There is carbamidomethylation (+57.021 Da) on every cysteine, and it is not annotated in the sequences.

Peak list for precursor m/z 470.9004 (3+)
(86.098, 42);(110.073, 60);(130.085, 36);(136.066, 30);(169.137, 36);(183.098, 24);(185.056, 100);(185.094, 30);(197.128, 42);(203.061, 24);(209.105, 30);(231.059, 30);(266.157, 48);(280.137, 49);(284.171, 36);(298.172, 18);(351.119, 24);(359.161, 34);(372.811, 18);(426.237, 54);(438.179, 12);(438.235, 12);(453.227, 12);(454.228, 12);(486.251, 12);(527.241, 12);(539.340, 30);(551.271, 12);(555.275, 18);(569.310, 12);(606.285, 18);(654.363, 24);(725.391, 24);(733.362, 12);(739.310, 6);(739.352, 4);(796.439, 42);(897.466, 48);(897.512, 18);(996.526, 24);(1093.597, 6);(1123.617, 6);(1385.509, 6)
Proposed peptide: DDSPVTAADIAAHK
Reliability: 0.99
Modified residues: none; Formula: C59H95N17O23; Theoretical neutral mass: 1409.6787 Da; Bond coverage: 10 of 13; Precursor neutral mass: 1409.679 Da
Peak identities: 284.171 y2, 426.237 y4, 539.340 y5, 654.363 y6, 725.391 y7, 796.439 y8, 897.466 y9, 996.526 y10, 1093.597 y11, 231.059 b2, 130.085 y1-NH3, 266.157 y2-H2O, 739.310 b8-H2O, 203.061 a2, 169.137 int. PV-CO, 185.094 int. SP, 197.128 int. PV, 209.105 int. AH, 280.137 int. AAH, 298.172 int. PVT, 359.161 int. TAAD, 555.275 int. PVTAAD, 86.098 immonium L/I, 110.073 immonium H

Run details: Proteolysis: trypsin.